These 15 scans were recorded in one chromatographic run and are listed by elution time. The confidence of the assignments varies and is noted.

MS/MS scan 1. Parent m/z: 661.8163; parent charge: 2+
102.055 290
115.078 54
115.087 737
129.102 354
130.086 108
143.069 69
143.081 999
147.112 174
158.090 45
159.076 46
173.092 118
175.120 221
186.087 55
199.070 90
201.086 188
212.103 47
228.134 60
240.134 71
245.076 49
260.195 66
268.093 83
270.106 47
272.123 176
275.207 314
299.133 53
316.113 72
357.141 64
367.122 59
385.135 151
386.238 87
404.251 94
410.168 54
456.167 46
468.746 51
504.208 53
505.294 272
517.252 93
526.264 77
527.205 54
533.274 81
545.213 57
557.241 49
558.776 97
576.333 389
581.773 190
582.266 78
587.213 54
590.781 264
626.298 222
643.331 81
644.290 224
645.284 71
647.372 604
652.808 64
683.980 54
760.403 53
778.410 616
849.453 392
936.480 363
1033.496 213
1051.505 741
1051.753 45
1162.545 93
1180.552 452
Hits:
#1 AAES(fo)SAMAATEKK - 90%
Assigned peaks:
- y(1), 147.11
- y(2), 275.21
- y(3), 404.25
- y(4), 505.29
- y(5), 576.33
- y(6), 647.37
- y(7), 778.41
- y(8), 849.45
- y(9), 936.48
- y(9)++, 468.75
- y(10), 1051.51
- y(10)++, 526.26
- y(11), 1180.55
- y(11)++, 590.78
- y(12)++, 626.30
- b(2), 143.08
- b(3), 272.12
- b(6), 545.21
- y(1)-H2O, 129.10
- y(1)-NH3, 130.09
- y(3)-H2O, 386.24
- y(7)-H2O, 760.40
- y(10)-H2O, 1033.50
- y(10)-H2O++, 517.25
- y(11)-H2O, 1162.55
- y(11)-H2O++, 581.77
- y(11)-NH3++, 582.27
- b(5)-H2O, 456.17
- b(6)-H2O, 527.21
- a(2), 115.09
- prec-H2O++, 652.81
- internal-SA, 159.08
- internal-AT, 173.09
- internal-AE, 201.09
- internal-ES(fo), 245.08
- internal-AES(fo), 316.11
- imm E, 102.06

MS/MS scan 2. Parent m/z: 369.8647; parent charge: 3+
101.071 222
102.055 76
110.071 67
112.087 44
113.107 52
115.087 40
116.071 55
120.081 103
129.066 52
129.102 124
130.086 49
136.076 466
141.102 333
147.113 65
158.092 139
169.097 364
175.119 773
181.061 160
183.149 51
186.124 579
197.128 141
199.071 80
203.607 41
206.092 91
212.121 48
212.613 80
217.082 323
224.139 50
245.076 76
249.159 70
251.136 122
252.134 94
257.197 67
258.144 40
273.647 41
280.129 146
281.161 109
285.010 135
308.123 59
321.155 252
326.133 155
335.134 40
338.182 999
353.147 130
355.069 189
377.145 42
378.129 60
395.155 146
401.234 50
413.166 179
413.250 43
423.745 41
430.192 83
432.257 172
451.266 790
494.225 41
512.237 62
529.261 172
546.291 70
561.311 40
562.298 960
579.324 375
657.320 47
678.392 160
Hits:
#1 DEK(cam)VQLYR - 90%
Assigned peaks:
- y(1), 175.12
- y(2), 338.18
- y(3), 451.27
- y(4), 579.32
- y(5), 678.39
- y(6)++, 432.26
- b(2), 245.08
- b(3), 430.19
- b(4), 529.26
- b(5), 657.32
- y(1)-NH3, 158.09
- y(2)-NH3, 321.16
- y(4)-H2O, 561.31
- y(4)-NH3, 562.30
- y(6)-NH3++, 423.75
- b(3)-NH3, 413.17
- b(4)-NH3, 512.24
- a(2), 217.08
- internal-K(cam)VQ, 413.25
- imm Q, 101.07
- imm E, 102.06
- imm R-NH3, 112.09
- imm Y, 136.08

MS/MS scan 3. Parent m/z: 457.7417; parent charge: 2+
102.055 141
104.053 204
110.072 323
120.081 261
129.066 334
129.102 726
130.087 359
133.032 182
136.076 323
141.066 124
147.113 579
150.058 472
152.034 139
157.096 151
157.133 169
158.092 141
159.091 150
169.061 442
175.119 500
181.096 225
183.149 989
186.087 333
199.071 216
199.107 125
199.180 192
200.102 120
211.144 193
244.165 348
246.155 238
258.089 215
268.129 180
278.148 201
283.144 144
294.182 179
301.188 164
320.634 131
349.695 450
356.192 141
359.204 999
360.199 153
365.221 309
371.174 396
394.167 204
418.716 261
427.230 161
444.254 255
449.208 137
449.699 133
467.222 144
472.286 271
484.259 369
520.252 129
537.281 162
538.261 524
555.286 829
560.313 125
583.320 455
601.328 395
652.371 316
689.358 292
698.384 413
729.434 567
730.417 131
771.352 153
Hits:
#1 (fo)-KAQAQPIM - 50%
Assigned peaks:
- y(1), 150.06
- b(1), 157.10
- b(3), 356.19
- b(4), 427.23
- b(5), 555.29
- b(5)++, 278.15
- b(5)-H2O, 537.28
- b(5)-NH3, 538.26
- a(1), 129.10
- imm M, 104.05

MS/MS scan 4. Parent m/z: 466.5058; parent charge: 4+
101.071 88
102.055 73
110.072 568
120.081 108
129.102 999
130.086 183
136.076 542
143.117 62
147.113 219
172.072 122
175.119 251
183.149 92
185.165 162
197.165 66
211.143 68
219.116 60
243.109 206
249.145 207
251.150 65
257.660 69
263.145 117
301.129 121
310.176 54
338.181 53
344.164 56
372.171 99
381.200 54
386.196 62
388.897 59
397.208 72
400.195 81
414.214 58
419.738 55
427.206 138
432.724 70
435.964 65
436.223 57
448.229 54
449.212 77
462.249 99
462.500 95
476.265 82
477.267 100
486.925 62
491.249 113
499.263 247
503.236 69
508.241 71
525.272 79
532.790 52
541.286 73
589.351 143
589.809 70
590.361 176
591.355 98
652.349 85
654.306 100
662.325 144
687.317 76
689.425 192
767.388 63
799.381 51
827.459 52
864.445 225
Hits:
#1 KIYHTS(fo)IKPLEQSYK - 25%
#2 K(fo)IYHTSIKPLEQSYK - 20%
#3 KIYHT(fo)SIKPLEQSYK - 15%
#4 (fo)-KIYHTSIKPLEQSYK - 15%
The peaks do not settle the modification site.
Assigned peaks for the leading candidate:
- y(1), 147.11
- y(2), 310.18
- y(3), 397.21
- y(4), 525.27
- y(5), 654.31
- y(6), 767.39
- y(7), 864.45
- y(7)++, 432.72
- y(12)+++, 486.93
- y(13)+++, 541.29
- y(1)-H2O, 129.10
- y(1)-NH3, 130.09
- y(4)-NH3, 508.24
- y(11)-H2O++, 652.35
- b(4)-NH3++, 263.15
- prec-NH3++++, 462.25
- internal-IYH, 414.21
- imm Q, 101.07
- imm E, 102.06
- imm H, 110.07
- imm Y, 136.08
- prec-NH3++++ M+1, 462.50

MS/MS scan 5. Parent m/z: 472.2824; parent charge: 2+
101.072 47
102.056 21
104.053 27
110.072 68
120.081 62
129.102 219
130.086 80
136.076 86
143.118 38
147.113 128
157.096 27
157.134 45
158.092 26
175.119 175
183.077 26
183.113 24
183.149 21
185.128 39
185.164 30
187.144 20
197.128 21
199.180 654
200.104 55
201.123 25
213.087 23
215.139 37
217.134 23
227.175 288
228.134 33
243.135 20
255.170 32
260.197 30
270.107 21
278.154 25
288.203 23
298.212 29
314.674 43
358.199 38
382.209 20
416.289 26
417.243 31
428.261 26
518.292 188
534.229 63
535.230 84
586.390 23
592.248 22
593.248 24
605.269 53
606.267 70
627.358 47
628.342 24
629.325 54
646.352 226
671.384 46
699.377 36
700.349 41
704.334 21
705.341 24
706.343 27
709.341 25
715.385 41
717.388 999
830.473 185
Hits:
#1 LLAQTT(fo)LR - 80%
#2 LLAQT(fo)TLR - 5%
The peaks do not settle the modification site.
Assigned peaks for the leading candidate:
- y(1), 175.12
- y(2), 288.20
- y(3), 417.24
- y(4), 518.29
- y(5), 646.35
- y(6), 717.39
- y(7), 830.47
- b(2), 227.18
- b(3), 298.21
- y(1)-NH3, 158.09
- y(5)-H2O, 628.34
- y(5)-NH3, 629.33
- y(5)-H2O++, 314.67
- y(6)-H2O, 699.38
- a(2), 199.18
- internal-LA-CO, 157.13
- internal-LA, 185.13
- internal-AQ, 200.10
- internal-T(fo)L-CO, 215.14
- internal-T(fo)L, 243.14
- imm Q, 101.07

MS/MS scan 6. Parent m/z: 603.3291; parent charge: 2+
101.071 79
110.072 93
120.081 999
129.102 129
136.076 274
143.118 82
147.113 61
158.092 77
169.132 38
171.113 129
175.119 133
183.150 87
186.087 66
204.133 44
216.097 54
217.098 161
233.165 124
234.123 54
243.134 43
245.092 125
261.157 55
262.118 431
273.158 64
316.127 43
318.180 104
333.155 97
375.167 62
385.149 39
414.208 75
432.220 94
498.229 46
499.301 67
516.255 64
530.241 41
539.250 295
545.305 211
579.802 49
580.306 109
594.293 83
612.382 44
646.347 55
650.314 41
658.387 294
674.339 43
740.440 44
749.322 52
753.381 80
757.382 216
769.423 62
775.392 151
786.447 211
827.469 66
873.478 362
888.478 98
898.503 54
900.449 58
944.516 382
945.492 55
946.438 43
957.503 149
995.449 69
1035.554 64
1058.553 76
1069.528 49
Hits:
#1 VAFIT(fo)GGGTGLGK - 50%
#2 VAFITGGGT(fo)GLGK - 35%
The peaks do not settle the modification site.
Assigned peaks for the leading candidate:
- y(1), 147.11
- y(2), 204.13
- y(8), 646.35
- y(9), 775.39
- y(10), 888.48
- y(11), 1035.55
- b(2), 171.11
- b(3), 318.18
- b(7), 674.34
- y(1)-H2O, 129.10
- y(9)-H2O, 757.38
- a(2), 143.12
- internal-GGT, 216.10
- imm F, 120.08

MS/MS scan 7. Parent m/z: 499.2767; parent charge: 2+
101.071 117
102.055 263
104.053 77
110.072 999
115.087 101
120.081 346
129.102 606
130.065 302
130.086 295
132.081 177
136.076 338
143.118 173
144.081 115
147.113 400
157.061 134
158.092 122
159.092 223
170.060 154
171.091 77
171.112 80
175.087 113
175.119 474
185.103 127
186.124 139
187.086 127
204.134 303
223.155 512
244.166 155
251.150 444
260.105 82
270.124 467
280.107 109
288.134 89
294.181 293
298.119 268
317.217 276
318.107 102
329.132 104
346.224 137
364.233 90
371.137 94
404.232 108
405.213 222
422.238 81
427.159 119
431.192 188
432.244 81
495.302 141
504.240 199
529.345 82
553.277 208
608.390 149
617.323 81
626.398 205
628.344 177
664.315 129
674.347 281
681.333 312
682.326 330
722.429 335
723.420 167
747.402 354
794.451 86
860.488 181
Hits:
#1 HLLW(ox)DLGK - 90%
Assigned peaks:
- y(1), 147.11
- y(2), 204.13
- y(3), 317.22
- y(4), 432.24
- y(6), 747.40
- y(7), 860.49
- b(2), 251.15
- b(3), 364.23
- b(5), 681.33
- y(1)-H2O, 129.10
- y(1)-NH3, 130.09
- y(2)-H2O, 186.12
- b(3)-H2O, 346.22
- a(2), 223.16
- internal-LW(ox)D, 431.19
- imm H, 110.07
- imm W, 159.09

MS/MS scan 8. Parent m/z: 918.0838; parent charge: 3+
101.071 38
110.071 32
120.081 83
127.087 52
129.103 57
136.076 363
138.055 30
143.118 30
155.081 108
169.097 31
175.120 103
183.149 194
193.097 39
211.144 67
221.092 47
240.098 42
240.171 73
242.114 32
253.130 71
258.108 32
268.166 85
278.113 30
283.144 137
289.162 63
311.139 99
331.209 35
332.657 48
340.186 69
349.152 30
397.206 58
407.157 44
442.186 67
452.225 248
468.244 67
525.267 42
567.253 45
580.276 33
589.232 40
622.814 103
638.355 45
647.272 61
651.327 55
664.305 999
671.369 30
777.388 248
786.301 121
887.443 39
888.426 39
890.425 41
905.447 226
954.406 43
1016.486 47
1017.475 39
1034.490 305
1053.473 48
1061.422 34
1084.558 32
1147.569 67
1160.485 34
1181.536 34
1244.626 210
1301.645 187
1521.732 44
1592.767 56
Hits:
#1 YFYDQC(cam)P(ox)AVAGYGPIEQLPDYNR - 70%
Assigned peaks:
- y(1), 175.12
- y(2), 289.16
- y(3), 452.23
- y(4), 567.25
- y(5), 664.31
- y(5)++, 332.66
- y(6), 777.39
- y(7), 905.45
- y(8), 1034.49
- y(9), 1147.57
- y(10), 1244.63
- y(10)++, 622.81
- y(11), 1301.65
- y(11)++, 651.33
- y(13), 1521.73
- y(14), 1592.77
- b(2), 311.14
- b(4), 589.23
- y(5)-NH3, 647.27
- y(7)-H2O, 887.44
- y(7)-NH3, 888.43
- y(8)-H2O, 1016.49
- a(2), 283.14
- internal-GP-CO, 127.09
- internal-GP, 155.08
- internal-PI-CO, 183.15
- internal-GY-CO, 193.10
- internal-PI, 211.14
- internal-GY, 221.09
- internal-EQ-H2O, 240.10
- internal-EQ, 258.11
- internal-GPI, 268.17
- internal-YN, 278.11
- internal-PIE, 340.19
- internal-AGYG, 349.15
- internal-GPIE, 397.21
- internal-YDQ, 407.16
- internal-PIEQ, 468.24
- imm Q, 101.07
- imm F, 120.08
- imm Y, 136.08

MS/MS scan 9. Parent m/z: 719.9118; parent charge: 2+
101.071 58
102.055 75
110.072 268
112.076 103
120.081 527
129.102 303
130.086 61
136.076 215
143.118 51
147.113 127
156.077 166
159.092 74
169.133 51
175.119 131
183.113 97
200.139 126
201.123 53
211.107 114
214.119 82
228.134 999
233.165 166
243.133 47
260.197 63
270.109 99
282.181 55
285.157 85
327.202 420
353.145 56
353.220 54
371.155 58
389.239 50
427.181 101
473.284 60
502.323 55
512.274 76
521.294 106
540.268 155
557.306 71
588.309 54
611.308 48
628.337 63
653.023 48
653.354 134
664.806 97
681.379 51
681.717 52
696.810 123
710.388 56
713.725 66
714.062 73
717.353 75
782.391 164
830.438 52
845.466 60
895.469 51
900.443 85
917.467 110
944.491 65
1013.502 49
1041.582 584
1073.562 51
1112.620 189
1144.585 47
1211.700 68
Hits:
#1 LNVAPVS(fo)DIIEIK - 85%
Assigned peaks:
- y(1), 147.11
- y(2), 260.20
- y(3), 389.24
- y(4), 502.32
- y(7), 845.47
- y(9), 1041.58
- y(9)++, 521.29
- y(10), 1112.62
- b(2), 228.13
- b(3), 327.20
- y(1)-H2O, 129.10
- y(1)-NH3, 130.09
- b(2)-NH3, 211.11
- a(2), 200.14
- internal-NVA, 285.16
- internal-PVS(fo)D, 427.18
- internal-PVS(fo)DI, 540.27
- internal-PVS(fo)DII, 653.35
- imm E, 102.06

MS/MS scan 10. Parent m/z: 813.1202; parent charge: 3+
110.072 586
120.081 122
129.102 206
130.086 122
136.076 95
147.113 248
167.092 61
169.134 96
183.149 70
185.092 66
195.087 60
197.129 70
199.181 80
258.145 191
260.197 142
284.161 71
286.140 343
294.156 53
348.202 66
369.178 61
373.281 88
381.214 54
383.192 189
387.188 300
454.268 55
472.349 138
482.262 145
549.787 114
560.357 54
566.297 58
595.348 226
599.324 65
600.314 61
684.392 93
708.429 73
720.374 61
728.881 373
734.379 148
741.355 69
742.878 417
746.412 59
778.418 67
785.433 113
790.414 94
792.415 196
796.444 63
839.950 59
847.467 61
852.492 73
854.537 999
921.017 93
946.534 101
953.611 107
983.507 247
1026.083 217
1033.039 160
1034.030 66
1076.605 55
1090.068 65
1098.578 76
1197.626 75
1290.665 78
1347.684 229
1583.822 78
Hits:
#1 S(fo)GLTPLHLVSQEGHVPVADVLIK - 55%
#2 (fo)-SGLTPLHLVSQEGHVPVADVLIK - 25%
#3 SGLT(fo)PLHLVSQEGHVPVADVLIK - 5%
The peaks do not settle the modification site.
Assigned peaks for the leading candidate:
- y(1), 147.11
- y(2), 260.20
- y(3), 373.28
- y(4), 472.35
- y(8), 854.54
- y(9), 953.61
- y(14)++, 746.41
- y(16)++, 852.49
- y(17)++, 921.02
- y(19)++, 1026.08
- y(20)++, 1076.61
- b(3), 286.14
- b(4), 387.19
- b(7), 734.38
- b(8), 847.47
- b(9), 946.53
- b(12), 1290.67
- b(13), 1347.68
- b(14)++, 742.88
- b(15), 1583.82
- b(15)++, 792.42
- b(19)++, 983.51
- b(20)++, 1033.04
- y(1)-H2O, 129.10
- y(1)-NH3, 130.09
- b(4)-H2O, 369.18
- a(3), 258.15
- internal-GH-CO, 167.09
- internal-VP-CO, 169.13
- internal-GH, 195.09
- internal-VP, 197.13
- internal-GHV, 294.16
- internal-PLH, 348.20
- internal-PVAD, 383.19
- internal-PVADV, 482.26
- internal-PLHLV, 560.36
- internal-PVADVL, 595.35
- imm H, 110.07

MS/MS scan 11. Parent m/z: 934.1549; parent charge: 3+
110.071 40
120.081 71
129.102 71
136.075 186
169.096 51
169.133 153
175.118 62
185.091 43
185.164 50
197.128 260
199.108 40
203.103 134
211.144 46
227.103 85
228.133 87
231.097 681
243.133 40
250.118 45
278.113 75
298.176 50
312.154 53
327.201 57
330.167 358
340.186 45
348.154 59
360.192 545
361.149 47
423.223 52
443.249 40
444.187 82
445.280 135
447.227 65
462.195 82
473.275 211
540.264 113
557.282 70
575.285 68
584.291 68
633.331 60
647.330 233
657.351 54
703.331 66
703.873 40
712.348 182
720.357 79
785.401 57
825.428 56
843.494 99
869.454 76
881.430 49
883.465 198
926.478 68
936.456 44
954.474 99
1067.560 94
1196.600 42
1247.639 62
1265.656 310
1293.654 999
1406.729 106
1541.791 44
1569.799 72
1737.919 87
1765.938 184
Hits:
#1 TEVLNYTTIPVYLPEIT(fo)IGAHQGSR - 90%
Assigned peaks:
- y(1), 175.12
- y(4), 447.23
- y(5), 584.29
- y(7), 712.35
- y(8), 825.43
- y(9), 954.47
- y(10), 1067.56
- y(11), 1196.60
- y(12), 1293.65
- y(12)++, 647.33
- y(13), 1406.73
- y(13)++, 703.87
- y(14), 1569.80
- y(14)++, 785.40
- y(16)++, 883.47
- b(2), 231.10
- b(3), 330.17
- b(4), 443.25
- b(6), 720.36
- y(9)-H2O, 936.46
- b(3)-H2O, 312.15
- b(5)-NH3, 540.26
- b(6)-NH3, 703.33
- a(2), 203.10
- internal-PV-CO, 169.13
- internal-PV, 197.13
- internal-PE-CO, 199.11
- internal-IP, 211.14
- internal-PE, 227.10
- internal-LN, 228.13
- internal-EI, 243.13
- internal-NY-CO, 250.12
- internal-NY, 278.11
- internal-VLN, 327.20
- internal-LPE, 340.19
- internal-PVY, 360.19
- internal-IPVY, 473.28
- imm H, 110.07
- imm Y, 136.08

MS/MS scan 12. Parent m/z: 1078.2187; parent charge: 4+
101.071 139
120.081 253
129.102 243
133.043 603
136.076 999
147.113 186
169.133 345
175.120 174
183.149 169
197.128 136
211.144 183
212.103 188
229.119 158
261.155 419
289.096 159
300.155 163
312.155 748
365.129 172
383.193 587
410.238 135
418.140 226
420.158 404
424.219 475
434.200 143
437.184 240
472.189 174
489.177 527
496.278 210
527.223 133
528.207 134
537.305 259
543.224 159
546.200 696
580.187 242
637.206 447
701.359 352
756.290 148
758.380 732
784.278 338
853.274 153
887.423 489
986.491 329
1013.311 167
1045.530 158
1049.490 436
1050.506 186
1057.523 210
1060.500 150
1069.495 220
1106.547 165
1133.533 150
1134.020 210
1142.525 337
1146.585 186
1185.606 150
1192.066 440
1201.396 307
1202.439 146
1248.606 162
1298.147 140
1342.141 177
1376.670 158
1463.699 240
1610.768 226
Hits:
#1 C(pyrocam)IYC(cam)GFC(cam)QEAC(cam)PVDAIVEGPNFEFSTETHEELLYNK - 70%
Assigned peaks:
- y(1), 147.11
- y(2), 261.16
- y(3), 424.22
- y(4), 537.31
- y(8), 1045.53
- y(9), 1146.59
- y(11), 1376.67
- y(12), 1463.70
- y(13), 1610.77
- y(17)++, 1049.49
- y(19)++, 1142.53
- y(20)++, 1192.07
- y(21)++, 1248.61
- b(3), 420.16
- b(4), 580.19
- b(5), 637.21
- b(6), 784.28
- b(9), 1201.40
- y(1)-H2O, 129.10
- y(18)-NH3++, 1069.50
- y(19)-NH3++, 1134.02
- internal-PV-CO, 169.13
- internal-PV, 197.13
- internal-PN, 212.10
- internal-VE, 229.12
- internal-C(cam)Q, 289.10
- internal-DAI, 300.16
- internal-PVD, 312.16
- internal-C(cam)GF, 365.13
- internal-PVDA, 383.19
- internal-C(cam)QE, 418.14
- internal-IYC(cam), 437.18
- internal-C(cam)QEA, 489.18
- internal-PVDAI, 496.28
- imm Q, 101.07
- imm F, 120.08
- imm C(cam), 133.04
- imm Y, 136.08

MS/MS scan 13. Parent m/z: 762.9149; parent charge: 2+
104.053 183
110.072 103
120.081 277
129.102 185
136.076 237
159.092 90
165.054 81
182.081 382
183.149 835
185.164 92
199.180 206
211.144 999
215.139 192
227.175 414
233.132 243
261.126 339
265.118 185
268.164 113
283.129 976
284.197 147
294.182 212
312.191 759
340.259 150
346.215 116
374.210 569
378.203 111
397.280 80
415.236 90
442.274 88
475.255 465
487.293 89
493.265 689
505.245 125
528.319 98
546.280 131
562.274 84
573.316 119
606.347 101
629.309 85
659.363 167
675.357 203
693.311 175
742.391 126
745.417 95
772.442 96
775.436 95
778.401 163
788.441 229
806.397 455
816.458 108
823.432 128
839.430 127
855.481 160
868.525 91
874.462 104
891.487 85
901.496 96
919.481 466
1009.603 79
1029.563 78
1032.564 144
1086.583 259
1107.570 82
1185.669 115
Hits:
#1 M(ox)LLMMGLLLPLTY - 99%
Assigned peaks:
- y(1), 182.08
- y(2), 283.13
- y(4), 493.27
- y(5), 606.35
- b(2), 261.13
- b(3), 374.21
- b(6), 693.31
- b(7), 806.40
- b(8), 919.48
- b(9), 1032.56
- y(2)-H2O, 265.12
- y(3)-H2O, 378.20
- y(4)-H2O, 475.26
- b(8)-CH4SO, 855.48
- a(2), 233.13
- a(3), 346.22
- a(7), 778.40
- a(8), 891.49
- internal-LP-CO, 183.15
- internal-LL-CO, 199.18
- internal-LP, 211.14
- internal-LT, 215.14
- internal-LL, 227.18
- internal-GLL, 284.20
- internal-PLT-H2O, 294.18
- internal-PLT, 312.19
- internal-LLL, 340.26
- internal-GLLL, 397.28
- internal-MGLL, 415.24
- imm M, 104.05
- imm Y, 136.08

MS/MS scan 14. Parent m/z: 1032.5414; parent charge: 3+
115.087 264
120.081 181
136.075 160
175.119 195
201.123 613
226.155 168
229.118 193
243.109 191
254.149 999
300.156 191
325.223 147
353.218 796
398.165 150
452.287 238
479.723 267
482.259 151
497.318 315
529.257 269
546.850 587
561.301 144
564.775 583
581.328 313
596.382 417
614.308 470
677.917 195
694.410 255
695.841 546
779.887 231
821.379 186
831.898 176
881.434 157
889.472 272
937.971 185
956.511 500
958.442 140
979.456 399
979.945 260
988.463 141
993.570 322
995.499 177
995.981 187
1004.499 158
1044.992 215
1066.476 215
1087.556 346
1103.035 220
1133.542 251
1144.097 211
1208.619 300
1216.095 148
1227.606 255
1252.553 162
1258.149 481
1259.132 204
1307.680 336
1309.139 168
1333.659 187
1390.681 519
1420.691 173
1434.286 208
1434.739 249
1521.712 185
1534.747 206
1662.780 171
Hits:
#1 DLPK(fo)VVELLADIVQNSSLEDSQIEKER - 90%
Assigned peaks:
- y(1), 175.12
- y(4), 561.30
- y(7), 889.47
- y(8), 1004.50
- y(9), 1133.54
- y(11), 1333.66
- y(12), 1420.69
- y(13), 1534.75
- y(14), 1662.78
- y(14)++, 831.90
- y(15)++, 881.43
- y(16)++, 937.97
- y(17)++, 995.50
- y(19)++, 1087.56
- y(20)++, 1144.10
- y(21)++, 1208.62
- y(22)++, 1258.15
- y(23)++, 1307.68
- y(25)+++, 956.51
- b(2), 229.12
- b(4), 482.26
- b(5), 581.33
- a(2), 201.12
- internal-LAD, 300.16
- internal-PK(fo)V, 353.22
- internal-PK(fo)VV, 452.29
- internal-PK(fo)VVEL, 694.41

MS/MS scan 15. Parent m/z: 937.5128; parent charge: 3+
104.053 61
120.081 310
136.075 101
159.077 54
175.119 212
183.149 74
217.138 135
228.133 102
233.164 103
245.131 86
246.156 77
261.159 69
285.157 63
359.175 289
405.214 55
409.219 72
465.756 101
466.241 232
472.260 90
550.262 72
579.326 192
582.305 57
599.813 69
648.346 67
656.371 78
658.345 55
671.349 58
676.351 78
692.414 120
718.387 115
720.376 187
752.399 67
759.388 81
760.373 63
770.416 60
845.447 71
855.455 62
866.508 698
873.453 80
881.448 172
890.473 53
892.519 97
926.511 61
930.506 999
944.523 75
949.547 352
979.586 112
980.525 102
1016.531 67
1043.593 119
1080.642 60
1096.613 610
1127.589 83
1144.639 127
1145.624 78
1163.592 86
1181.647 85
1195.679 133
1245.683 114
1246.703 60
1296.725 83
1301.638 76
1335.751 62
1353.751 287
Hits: no peptide assigned

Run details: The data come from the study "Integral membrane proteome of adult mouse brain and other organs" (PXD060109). This one is from Mus musculus. Protein digestion was performed with trypsin.